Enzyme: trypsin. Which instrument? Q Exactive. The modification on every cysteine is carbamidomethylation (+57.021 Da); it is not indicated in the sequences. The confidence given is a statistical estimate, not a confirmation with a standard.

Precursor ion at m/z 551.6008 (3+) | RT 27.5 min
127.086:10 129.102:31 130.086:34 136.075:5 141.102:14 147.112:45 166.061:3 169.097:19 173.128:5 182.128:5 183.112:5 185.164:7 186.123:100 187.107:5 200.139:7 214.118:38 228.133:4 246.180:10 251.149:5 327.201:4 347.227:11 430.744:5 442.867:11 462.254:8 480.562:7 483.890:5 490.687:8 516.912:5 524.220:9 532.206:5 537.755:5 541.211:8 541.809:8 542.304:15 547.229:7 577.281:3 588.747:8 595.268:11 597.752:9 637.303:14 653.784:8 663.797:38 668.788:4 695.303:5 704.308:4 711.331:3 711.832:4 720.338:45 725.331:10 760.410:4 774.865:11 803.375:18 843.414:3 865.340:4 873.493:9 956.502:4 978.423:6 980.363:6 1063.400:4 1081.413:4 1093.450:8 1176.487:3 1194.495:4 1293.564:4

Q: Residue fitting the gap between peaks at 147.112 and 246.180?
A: Observed 99.068, residue mass 99.068, matched to valine (V).

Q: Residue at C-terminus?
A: Lysine (K).

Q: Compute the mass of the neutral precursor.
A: From (m/z − 1.00728) × 3 we get 1651.781 Da.

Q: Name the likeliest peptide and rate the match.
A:
* NVIHDRDPEDDTVK [almost certain]

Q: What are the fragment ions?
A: 129.102: y1-18; 130.086: y1-17; 147.112: y1; 186.123: a2; 214.118: b2; 246.180: y2; 251.149: int. IH; 327.201: b3; 347.227: y3; 442.867: y11^3; 462.254: y4; 480.562: y12^3; 524.220: int. HDRD; 537.755: y9^2; 577.281: y5; 595.268: y10^2; 653.784: b11^2; 663.797: y11^2; 695.303: b12-18^2; 704.308: b12^2; 711.331: y12-18^2; 711.832: y12-17^2; 720.338: y12^2; 803.375: y7